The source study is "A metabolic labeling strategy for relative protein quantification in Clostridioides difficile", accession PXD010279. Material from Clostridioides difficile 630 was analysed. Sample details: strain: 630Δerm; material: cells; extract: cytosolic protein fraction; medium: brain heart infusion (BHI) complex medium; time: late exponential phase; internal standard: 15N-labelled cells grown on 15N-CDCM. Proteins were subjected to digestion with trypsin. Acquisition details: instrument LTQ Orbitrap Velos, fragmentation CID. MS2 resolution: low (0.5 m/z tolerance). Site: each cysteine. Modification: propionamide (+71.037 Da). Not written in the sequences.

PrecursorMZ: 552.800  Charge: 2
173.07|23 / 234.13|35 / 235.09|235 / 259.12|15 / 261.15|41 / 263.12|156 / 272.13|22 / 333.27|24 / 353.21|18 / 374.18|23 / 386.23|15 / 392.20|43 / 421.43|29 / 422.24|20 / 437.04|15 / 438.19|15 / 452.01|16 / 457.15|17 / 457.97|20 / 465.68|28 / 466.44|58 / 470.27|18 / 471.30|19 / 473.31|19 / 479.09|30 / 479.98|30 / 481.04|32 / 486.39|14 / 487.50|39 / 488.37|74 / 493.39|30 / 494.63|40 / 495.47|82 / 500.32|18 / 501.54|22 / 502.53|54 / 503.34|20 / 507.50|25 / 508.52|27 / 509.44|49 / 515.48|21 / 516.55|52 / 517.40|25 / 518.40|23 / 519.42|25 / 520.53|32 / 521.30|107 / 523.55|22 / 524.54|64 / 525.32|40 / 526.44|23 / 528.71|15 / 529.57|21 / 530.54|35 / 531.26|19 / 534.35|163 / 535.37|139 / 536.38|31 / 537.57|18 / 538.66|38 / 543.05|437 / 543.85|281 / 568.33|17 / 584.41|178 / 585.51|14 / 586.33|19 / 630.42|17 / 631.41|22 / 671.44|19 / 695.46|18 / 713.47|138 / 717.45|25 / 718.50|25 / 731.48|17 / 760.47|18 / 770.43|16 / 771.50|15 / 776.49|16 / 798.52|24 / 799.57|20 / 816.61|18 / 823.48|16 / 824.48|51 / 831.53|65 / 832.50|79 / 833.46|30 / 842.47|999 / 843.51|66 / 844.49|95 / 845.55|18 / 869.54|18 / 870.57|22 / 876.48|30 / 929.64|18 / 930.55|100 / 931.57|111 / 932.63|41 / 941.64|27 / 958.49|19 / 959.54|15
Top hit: YVEEPLINK
How sure: near certain
Close rivals: none in contention
Cleavages seen: 4 of 8
Species: Clostridioides difficile
Neutral mass: 1103.585 Da
Residues whose order the peaks leave open: Y1-V2, P5-I7, N8-K9
Fragment assignments:
261.15: y2
584.41: y5
713.47: y6
842.47: y7
263.12: b2
392.20: b3
521.30: b4
844.49: b7
824.48: y7-H2O
235.09: a2
930.55: a8
585.51: y5 iso1
843.51: y7 iso1
845.55: b7 iso1